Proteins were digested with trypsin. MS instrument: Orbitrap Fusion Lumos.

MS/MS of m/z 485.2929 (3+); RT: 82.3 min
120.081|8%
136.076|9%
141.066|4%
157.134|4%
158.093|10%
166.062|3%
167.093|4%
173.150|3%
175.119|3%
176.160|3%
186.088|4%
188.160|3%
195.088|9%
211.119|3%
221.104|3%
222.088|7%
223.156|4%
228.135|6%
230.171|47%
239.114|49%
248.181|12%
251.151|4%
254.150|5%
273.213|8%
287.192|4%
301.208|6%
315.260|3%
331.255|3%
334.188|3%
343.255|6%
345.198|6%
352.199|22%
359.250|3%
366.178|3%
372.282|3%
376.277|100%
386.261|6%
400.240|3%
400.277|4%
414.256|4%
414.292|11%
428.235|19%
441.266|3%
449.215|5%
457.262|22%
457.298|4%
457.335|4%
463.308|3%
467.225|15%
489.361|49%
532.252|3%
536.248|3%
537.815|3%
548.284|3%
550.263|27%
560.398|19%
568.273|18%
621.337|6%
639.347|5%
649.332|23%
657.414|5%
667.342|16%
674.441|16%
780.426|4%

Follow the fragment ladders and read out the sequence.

The precursor, m/z 485.2929 with charge state 3+, has neutral mass 1452.857 Da.

In the y series, reading runs from the C-terminus and begins at water plus a proton (19.018):
y1 376.277: +357.259 = K(+229.16)
y2 489.361: +113.084 = L/I
y3 560.398: +71.037 = A
y4 674.441: +114.043 = N
MH+ - last y ion: 779.42 = a gap (residues unknown)

Stepping through the b ions from the N-terminus, beginning from a proton (1.007):
b2 239.114: +238.107 = a gap, perhaps H + T
b3 352.199: +113.085 = L/I
b4 467.225: +115.026 = D
b5 568.273: +101.048 = T
b6 667.342: +99.069 = V
b7 780.426: +113.084 = L/I

The steps fix [gap 238.107]LDTVLNALK(+229.16), where a mass stands for residues that they leave open. Leu and Ile weigh the same, so both are written L.

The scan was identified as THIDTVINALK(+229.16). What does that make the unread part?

238.107 Da is TH, whose residues add up to 238.107.
The peptide's calculated mass is 1452.850 Da.

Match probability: 99%
Fragment assignments:
ion	m/z
int NA-CO	158.093
int NA	186.088
a2+	211.119
b2-H2O+	221.104
int HI-CO	223.156
int IN	228.135
intact tag	230.171
b2+	239.114
int HI	251.151
b3-H2O+	334.188
b3+	352.199
y1-NH3+	359.250
int HID	366.178
y1+	376.277
b4-H2O+	449.215
b4+	467.225
y2+	489.361
b5-H2O+	550.263
y3+	560.398
b5+	568.273
a6+	639.347
b6-H2O+	649.332
y4-NH3+	657.414
b6+	667.342
y4+	674.441
b7+	780.426